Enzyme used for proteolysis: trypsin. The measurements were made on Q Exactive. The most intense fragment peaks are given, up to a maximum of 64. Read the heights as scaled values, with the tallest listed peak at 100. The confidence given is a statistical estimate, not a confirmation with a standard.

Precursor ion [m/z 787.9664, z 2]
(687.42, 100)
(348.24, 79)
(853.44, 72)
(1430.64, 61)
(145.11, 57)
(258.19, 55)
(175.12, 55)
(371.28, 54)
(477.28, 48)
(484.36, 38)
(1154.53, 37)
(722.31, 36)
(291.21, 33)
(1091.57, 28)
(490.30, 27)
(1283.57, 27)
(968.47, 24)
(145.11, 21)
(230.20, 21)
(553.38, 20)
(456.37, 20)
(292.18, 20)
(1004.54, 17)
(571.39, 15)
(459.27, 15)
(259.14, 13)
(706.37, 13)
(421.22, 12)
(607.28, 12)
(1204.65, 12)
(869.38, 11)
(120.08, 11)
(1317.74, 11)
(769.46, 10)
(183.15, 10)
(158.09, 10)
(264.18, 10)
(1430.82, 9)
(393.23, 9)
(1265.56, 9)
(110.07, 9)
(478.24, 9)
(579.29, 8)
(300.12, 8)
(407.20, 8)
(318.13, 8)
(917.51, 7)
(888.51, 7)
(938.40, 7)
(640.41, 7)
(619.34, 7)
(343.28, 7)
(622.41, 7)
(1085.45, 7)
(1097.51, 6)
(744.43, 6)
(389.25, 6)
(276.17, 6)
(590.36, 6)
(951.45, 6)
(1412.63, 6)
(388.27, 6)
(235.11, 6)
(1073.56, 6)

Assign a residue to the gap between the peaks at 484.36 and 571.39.
It works out to 87.03, which fits serine (S) (residue mass 87.03).

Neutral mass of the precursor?
Multiplying (m/z − 1.00728) by 2 gives a neutral mass of 1573.918 Da.

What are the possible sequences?
[iTRAQ4plex]-LLLSSETPIEGK[iTRAQ4plex]
Probability correct: 99%
Could also be: n/a

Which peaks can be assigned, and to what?
- y5, 687.42
- y2, 348.24
- whole tag, 145.11
- b1, 258.19
- b2, 371.28
- y3, 477.28
- b3, 484.36
- y1, 291.21
- y9, 1091.57
- a1, 230.20
- b4-H2O, 553.38
- a3, 456.37
- y8, 1004.54
- b4, 571.39
- y3-H2O, 459.27
- y10, 1204.65
- y11, 1317.74
- b6-H2O, 769.46
- int(SET-H2O), 300.12
- int(SET), 318.13
- y7, 917.51
- b7, 888.51
- b5-H2O, 640.41
- a2, 343.28
- y4, 590.36
- y9-H2O, 1073.56

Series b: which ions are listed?
b1, b2, b3, b4 and b7.

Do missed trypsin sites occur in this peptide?
No, none.

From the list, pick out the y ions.
y1, y2, y3, y4, y5, y7, y8, y9, y10 and y11.